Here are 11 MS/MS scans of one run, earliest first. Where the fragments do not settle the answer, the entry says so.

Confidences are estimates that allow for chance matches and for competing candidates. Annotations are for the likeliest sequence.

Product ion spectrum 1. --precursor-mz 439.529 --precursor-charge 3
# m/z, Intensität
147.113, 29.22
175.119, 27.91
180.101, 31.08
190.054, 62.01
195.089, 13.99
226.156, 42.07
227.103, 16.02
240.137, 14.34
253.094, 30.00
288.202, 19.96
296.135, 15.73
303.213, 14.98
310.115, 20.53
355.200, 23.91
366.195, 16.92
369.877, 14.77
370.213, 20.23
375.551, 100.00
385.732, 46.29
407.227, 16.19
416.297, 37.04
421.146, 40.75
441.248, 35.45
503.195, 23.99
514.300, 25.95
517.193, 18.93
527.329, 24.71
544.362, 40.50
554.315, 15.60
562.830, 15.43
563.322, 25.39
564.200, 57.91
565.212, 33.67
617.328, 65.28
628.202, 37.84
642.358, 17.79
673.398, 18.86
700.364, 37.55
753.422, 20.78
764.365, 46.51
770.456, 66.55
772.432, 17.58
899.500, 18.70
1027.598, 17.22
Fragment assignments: none
Proposed peptide: unknown

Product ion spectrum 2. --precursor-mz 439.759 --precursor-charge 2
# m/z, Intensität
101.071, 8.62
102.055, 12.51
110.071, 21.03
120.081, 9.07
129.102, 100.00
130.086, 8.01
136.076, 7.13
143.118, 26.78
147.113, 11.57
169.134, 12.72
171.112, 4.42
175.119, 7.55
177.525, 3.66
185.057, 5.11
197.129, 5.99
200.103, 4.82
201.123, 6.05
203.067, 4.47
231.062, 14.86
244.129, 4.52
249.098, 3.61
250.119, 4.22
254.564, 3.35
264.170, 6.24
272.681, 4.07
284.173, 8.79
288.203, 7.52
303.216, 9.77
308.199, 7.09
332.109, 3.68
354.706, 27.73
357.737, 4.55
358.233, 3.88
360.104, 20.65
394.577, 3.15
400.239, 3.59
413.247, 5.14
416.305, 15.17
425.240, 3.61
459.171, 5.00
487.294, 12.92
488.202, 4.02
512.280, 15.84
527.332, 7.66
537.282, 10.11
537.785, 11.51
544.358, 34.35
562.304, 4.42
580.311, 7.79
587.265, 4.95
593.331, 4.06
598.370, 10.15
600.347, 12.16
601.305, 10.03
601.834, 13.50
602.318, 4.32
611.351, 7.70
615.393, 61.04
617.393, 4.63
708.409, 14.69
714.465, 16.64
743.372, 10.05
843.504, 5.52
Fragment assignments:
102.055: immonium E
110.071: immonium H
129.102: y1-H2O
130.086: y1-NH3
143.118: a2
147.113: y1
171.112: b2
284.173: y2
354.706: y6²⁺
425.240: internal-PVVE
512.280: y4
611.351: y5
708.409: y6
Proposed peptide: GIPVVEHK
How sure: 0.80
Other contenders: none of these (0.20)
Another precursor seems to contribute: LKDDEVAQLRK [z=3] - y2 303.216, y4 544.358, y5 615.393, y6 714.465, y7 843.504

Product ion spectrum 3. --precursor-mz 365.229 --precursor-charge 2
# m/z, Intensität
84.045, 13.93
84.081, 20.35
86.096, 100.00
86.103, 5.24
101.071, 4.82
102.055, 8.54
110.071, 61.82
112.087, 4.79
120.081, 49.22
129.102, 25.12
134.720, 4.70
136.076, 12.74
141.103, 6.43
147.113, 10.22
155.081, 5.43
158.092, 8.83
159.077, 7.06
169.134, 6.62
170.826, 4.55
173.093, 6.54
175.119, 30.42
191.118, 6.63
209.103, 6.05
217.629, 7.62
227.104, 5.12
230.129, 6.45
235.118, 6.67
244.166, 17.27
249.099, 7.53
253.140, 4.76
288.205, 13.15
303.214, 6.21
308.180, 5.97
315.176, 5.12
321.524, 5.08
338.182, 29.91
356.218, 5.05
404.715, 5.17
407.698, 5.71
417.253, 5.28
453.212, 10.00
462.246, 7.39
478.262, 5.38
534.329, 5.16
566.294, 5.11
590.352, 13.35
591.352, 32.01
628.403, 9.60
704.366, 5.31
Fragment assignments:
84.081: immonium K-NH3
86.096: immonium L/I
129.102: y1-H2O
147.113: y1
159.077: b2
244.166: y2
356.218: parent-H2O²⁺
628.403: y6
Proposed peptide: TGLITPK
How sure: 0.45
Other contenders: none of these (0.55)

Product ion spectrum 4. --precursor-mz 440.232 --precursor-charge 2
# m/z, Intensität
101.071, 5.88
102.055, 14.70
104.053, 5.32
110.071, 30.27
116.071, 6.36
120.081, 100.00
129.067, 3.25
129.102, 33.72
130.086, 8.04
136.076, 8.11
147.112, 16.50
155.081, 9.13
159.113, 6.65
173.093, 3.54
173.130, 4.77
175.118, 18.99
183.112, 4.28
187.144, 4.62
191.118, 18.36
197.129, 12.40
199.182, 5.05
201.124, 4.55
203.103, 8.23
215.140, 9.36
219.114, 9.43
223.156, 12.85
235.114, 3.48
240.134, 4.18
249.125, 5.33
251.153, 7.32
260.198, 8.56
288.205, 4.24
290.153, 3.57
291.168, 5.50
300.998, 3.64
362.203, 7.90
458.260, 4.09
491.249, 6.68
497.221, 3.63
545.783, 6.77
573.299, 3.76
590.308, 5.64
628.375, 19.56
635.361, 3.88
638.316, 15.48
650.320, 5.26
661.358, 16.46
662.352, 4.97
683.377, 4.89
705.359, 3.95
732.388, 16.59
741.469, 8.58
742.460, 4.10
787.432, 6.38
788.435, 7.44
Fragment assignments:
120.081: immonium F
129.102: y1-H2O
130.086: y1-NH3
147.112: y1
191.118: a2
219.114: b2
260.198: y2
290.153: b3
458.260: y4-H2O
590.308: y5
661.358: y6
732.388: y7
Proposed peptide: FAANTDLK
How sure: 0.75
Other contenders: none of these (0.25)

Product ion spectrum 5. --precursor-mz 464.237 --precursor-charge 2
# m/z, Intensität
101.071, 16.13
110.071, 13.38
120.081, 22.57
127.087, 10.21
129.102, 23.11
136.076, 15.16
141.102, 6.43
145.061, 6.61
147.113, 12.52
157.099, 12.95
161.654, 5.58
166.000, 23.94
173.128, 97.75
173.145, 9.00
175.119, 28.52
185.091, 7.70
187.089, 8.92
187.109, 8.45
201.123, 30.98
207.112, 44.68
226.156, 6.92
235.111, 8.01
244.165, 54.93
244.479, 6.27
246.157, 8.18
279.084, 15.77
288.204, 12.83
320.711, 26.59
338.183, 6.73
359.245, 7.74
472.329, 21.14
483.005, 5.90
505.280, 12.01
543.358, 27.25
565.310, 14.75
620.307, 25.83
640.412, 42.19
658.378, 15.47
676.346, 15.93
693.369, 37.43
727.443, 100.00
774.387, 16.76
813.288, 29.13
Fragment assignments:
101.071: immonium Q
120.081: immonium F
136.076: immonium Y
175.119: y1
207.112: a2
235.111: b2
288.204: y2
565.310: y4
676.346: y5-NH3
693.369: y5
Proposed peptide: SFQNYIR
How sure: 0.70
Other contenders: none of these (0.30)

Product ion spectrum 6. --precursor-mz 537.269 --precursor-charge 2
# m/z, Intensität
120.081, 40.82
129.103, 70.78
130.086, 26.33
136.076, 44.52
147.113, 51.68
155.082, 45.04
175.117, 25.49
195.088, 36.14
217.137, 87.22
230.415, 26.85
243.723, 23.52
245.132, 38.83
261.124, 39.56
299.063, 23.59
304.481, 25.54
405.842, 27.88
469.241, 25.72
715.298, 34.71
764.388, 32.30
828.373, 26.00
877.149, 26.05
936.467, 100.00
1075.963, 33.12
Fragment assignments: none
Proposed peptide: no peptide assigned

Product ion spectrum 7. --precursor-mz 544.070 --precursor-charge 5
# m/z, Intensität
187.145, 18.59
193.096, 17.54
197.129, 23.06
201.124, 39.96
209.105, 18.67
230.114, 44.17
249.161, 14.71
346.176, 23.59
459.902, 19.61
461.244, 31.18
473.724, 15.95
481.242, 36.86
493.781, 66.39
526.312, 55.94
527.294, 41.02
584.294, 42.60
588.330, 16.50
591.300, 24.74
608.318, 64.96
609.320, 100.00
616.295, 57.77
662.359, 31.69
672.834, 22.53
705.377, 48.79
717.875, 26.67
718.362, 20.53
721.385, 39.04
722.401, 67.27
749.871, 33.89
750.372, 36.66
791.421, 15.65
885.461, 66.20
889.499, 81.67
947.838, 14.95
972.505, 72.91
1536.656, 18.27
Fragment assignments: none
Proposed peptide: no confident match

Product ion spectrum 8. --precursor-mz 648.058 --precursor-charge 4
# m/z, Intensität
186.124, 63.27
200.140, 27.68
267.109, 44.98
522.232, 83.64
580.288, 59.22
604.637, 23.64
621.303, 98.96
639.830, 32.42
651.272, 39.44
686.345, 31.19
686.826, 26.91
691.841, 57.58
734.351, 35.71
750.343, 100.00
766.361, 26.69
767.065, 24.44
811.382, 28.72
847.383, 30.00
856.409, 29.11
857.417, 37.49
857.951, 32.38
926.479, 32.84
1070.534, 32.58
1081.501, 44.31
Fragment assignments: none
Proposed peptide: no confident match

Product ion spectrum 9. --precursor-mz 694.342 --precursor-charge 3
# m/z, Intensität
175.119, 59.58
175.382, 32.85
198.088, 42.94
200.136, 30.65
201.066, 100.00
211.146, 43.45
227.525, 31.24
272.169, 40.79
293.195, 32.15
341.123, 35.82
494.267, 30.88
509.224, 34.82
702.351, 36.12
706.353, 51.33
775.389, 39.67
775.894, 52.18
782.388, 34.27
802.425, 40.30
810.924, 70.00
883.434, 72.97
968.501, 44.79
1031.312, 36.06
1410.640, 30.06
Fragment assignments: none
Proposed peptide: no peptide assigned

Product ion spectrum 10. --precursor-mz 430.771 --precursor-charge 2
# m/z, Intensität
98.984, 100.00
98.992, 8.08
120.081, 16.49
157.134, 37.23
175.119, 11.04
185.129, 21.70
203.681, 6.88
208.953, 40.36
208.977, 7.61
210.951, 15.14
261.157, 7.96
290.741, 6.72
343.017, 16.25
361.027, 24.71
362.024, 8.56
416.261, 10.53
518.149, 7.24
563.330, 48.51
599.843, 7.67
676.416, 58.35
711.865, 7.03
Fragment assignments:
120.081: immonium F
157.134: a2
175.119: y1
185.129: b2
416.261: y3
563.330: y4
676.416: y5
Proposed peptide: ALLFQLR
How sure: 0.85
Other contenders: none of these (0.15)

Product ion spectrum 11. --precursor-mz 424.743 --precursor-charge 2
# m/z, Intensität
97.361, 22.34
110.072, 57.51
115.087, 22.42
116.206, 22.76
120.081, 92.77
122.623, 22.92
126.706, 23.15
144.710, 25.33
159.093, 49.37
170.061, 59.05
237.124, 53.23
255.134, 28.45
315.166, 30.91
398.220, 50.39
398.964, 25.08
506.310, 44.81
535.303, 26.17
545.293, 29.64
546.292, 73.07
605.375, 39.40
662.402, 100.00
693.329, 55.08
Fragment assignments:
120.081: immonium F
159.093: immonium W
506.310: y4
605.375: y5
662.402: y6
Proposed peptide: WGVALFR
How sure: 0.85
Other contenders: none of these (0.15)

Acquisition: The sample was prepared from Mus musculus. The sample was digested using trypsin. Spectra were acquired by HCD fragmentation; the instrument was Orbitrap Exploris 480.